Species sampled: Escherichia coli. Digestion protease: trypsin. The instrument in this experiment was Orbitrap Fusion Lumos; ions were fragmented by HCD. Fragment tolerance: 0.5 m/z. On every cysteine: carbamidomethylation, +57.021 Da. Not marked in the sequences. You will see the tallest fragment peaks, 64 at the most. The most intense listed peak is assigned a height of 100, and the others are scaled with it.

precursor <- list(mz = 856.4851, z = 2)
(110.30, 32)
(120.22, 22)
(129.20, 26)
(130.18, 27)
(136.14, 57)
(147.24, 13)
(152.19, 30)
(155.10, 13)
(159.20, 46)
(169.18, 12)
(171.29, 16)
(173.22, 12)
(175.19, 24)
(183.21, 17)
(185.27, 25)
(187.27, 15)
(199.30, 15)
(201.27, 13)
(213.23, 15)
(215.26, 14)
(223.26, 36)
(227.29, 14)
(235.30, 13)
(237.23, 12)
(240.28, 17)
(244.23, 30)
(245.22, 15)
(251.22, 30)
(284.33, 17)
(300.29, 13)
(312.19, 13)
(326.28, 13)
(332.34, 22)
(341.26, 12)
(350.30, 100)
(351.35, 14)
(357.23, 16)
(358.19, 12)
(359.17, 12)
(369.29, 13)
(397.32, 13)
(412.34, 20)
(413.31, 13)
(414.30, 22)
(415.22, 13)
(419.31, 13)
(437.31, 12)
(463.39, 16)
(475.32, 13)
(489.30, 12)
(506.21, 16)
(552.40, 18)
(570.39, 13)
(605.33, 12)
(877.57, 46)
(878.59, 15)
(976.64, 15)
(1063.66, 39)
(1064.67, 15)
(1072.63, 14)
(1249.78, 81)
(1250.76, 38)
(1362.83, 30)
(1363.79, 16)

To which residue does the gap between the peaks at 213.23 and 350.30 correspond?
The difference is 137.07, which corresponds to histidine (H), residue mass 137.06.

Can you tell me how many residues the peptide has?
Residues: 14.

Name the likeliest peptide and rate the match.
LVHIWSVPVEYLTR
Estimated probability: 0.90

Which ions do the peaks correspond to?
immonium H 110.30; immonium Y 136.14; immonium W 159.20; y1 175.19; a2 185.27; b2 213.23; b3-H2O 332.34; b3 350.30; b3 isotope 351.35; b4 463.39; y4 552.40; y7 877.57; y7 isotope 878.59; y8 976.64; y9 1063.66; y9 isotope 1064.67; y10 1249.78; y10 isotope 1250.76; y11 1362.83; y11 isotope 1363.79

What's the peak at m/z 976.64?
What appears at m/z 976.64 is y8, namely the last 8 residues (VPVEYLTR), charge 1+.

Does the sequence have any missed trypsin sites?
Missed sites: 0.